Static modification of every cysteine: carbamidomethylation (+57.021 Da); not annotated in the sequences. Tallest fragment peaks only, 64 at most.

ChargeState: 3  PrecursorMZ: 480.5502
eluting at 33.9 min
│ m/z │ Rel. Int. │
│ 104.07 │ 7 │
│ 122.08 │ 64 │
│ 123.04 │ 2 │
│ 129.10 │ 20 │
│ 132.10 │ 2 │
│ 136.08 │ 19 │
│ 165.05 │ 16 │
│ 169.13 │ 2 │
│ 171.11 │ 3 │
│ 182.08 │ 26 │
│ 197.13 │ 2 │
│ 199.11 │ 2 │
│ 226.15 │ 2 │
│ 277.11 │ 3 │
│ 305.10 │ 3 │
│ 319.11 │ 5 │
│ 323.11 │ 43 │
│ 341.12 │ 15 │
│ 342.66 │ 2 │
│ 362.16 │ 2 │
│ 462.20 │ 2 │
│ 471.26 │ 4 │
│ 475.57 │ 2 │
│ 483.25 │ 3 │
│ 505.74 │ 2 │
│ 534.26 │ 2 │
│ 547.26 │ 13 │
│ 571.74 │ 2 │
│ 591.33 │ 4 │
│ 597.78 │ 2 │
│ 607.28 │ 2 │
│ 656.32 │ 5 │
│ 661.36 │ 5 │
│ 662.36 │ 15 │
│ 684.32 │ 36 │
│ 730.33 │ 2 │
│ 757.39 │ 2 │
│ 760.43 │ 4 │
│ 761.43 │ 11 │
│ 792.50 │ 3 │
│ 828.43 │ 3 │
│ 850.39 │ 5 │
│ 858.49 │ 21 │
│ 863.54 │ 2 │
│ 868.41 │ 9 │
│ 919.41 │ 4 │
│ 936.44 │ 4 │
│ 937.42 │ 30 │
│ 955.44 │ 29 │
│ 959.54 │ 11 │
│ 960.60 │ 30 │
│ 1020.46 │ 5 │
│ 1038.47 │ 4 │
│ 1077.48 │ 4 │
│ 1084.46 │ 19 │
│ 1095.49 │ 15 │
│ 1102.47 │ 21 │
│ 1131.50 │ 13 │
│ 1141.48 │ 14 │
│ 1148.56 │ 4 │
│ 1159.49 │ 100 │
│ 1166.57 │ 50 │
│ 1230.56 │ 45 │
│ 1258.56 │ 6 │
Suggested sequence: FRQDHPSSM(ox)GVY
Conf.: 0.99
Lower-ranked matches: n/a
PTMs: oxidation on M9 | Calculated monoisotopic mass: 1438.6299 Da | Mass error: -0.8 ppm | Bond coverage: 7 of 11 | Protein's organism: Homo sapiens | Observed mass: 1438.629 Da | Residues the ladder does not order: F1-D4, P6-S7
Identified fragments: y1 = 182.08, b4 = 547.26, b5 = 684.32, b5(2+) = 342.66, b7 = 868.41, b8 = 955.44, b9 = 1102.47, b10 = 1159.49, b11 = 1258.56, b7-H2O = 850.39, b8-H2O = 937.42, b9-CH4SO = 1038.47, b9-H2O = 1084.46, b10-CH4SO = 1095.49, b10-H2O = 1141.48, a5 = 656.32, a10 = 1131.50, a11 = 1230.56, imm(Y) = 136.08

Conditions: Taxonomy: Homo sapiens. Immunopeptidomics of the Jurkat T-cell leukemia line, in which HLA class I peptides were isolated after cell lysis with different detergents at concentrations above or below their critical micelle concentration. The data serve to test a computational pipeline that refines peptide-spectrum assignment using the HLA allele binding specificities of the cell line. Peptides analyzed as is, no protease digest. Instrument for these spectra: Orbitrap Fusion Lumos.